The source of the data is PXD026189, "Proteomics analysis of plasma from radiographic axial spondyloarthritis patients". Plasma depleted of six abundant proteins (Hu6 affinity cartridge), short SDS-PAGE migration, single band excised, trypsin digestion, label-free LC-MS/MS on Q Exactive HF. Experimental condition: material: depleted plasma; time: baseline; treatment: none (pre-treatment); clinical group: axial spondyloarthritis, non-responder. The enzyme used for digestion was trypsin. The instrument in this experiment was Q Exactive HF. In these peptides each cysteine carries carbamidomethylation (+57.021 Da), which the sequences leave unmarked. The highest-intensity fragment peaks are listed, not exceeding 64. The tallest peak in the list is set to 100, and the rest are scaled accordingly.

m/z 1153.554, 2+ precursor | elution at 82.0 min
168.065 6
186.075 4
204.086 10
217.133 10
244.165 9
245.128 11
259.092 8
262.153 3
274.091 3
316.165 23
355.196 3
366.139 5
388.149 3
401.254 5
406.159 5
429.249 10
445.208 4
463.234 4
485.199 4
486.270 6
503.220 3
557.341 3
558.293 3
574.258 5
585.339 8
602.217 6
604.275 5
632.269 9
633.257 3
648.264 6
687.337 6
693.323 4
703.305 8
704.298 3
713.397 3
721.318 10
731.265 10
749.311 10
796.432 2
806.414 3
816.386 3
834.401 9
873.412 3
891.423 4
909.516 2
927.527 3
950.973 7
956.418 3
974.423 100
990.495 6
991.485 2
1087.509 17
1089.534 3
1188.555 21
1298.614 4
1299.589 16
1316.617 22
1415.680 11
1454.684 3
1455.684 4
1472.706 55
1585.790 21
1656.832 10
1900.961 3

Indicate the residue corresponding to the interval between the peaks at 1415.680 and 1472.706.
Peak-to-peak difference 57.026; matches glycine (G), residue mass 57.021.

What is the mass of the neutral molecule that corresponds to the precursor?
It is 2305.093 Da, since (m/z − 1.00728) × 2 gives that value.

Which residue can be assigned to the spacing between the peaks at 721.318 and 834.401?
The step is 113.083; leucine or isoleucine (L/I) has residue mass 113.084 and matches it.

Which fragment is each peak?
  217.133 int FP-CO
  244.165 y2
  245.128 int FP
  259.092 b2
  316.165 int PFA
  355.196 y3-H2O
  388.149 b3-H2O
  406.159 b3
  429.249 int PFAL
  463.234 int FPFA
  485.199 b4-H2O
  486.270 int PFALG
  585.339 int PFALGV
  632.269 b5-H2O
  648.264 y5
  693.323 a6
  703.305 b6-H2O
  721.318 b6
  731.265 int PQTCDE
  749.311 y6
  816.386 b7-H2O
  834.401 b7
  873.412 b8-H2O
  891.423 b8
  950.973 y17²⁺
  956.418 y8-H2O
  974.423 y8
  990.495 b9
  1087.509 y9
  1188.555 y10
  1298.614 y11-H2O
  1299.589 y11-NH3
  1316.617 y11
  1415.680 y12
  1454.684 y13-H2O
  1455.684 y13-NH3
  1472.706 y13
  1585.790 y14
  1656.832 y15

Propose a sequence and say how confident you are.
EEFPFALGVQTLPQTCDEPK (very high)